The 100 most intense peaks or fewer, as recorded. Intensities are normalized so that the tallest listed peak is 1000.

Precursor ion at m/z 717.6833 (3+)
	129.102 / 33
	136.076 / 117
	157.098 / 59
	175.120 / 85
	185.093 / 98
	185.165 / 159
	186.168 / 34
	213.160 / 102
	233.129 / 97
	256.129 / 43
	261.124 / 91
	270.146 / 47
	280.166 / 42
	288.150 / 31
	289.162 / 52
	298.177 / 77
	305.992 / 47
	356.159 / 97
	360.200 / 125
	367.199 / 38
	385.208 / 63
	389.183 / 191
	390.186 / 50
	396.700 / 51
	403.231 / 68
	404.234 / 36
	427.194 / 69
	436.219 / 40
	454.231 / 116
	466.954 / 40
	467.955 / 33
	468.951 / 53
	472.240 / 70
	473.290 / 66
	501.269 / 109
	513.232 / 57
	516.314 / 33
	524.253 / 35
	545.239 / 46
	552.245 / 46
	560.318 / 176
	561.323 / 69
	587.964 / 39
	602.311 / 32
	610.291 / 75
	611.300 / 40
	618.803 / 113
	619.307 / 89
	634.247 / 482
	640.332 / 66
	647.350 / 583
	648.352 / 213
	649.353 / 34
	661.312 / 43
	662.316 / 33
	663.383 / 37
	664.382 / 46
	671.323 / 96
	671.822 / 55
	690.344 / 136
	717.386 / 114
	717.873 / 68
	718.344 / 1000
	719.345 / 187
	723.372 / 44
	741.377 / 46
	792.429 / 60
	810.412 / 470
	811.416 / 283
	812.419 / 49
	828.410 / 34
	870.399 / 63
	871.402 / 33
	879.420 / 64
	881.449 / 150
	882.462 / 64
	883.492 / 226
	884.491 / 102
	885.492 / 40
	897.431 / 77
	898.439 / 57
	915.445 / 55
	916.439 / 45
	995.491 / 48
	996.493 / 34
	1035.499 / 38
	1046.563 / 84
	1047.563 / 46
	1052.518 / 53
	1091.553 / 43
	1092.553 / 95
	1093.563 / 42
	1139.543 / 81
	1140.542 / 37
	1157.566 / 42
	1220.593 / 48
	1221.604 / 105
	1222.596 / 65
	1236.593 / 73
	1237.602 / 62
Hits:
#1 SPLSSPATSSPSGNAYSSLANR (confidence 99%)
Modifications: none
Calculated monoisotopic mass: 2150.0240 Da
Mass error: +1.9 ppm
Explained intensity: 46%
Protein match: Aryl hydrocarbon receptor nuclear translocator 2 (ARNT2, Q9HBZ2)
Location: 614-635
Taxon: Homo sapiens
Neutral mass: 2150.028 Da
Ion assignments:
175.120: y1
289.162: y2
360.200: y3
473.290: y4
560.318: y5
647.350: y6
810.412: y7
881.449: y8
995.491: y9
1052.518: y10
1139.543: y11
1236.593: y12
618.803: y12 2+
185.093: b2
298.177: b3
385.208: b4
472.240: b5
640.332: b7
741.377: b8
828.410: b9
915.445: b10
396.700: y7-H2O 2+
1035.499: y10-NH3
610.291: y12-NH3 2+
280.166: b3-H2O
367.199: b4-H2O
454.231: b5-H2O
723.372: b8-H2O
897.431: b10-H2O
157.098: a2
256.129: int. SPA
270.146: int. PAT
356.159: int. PSGN
427.194: int. PSGNA
136.076: Imm-Y
561.323: y5 M+1
619.307: y12 2+ M+1
648.352: y6 M+1
649.353: y6 M+2
811.416: y7 M+1
812.419: y7 M+2
898.439: b10-H2O M+1
996.493: y9 M+1
1140.542: y11 M+1
1237.602: y12 M+1

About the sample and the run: Biological source: Homo sapiens. MS2 fragmentation method: HCD.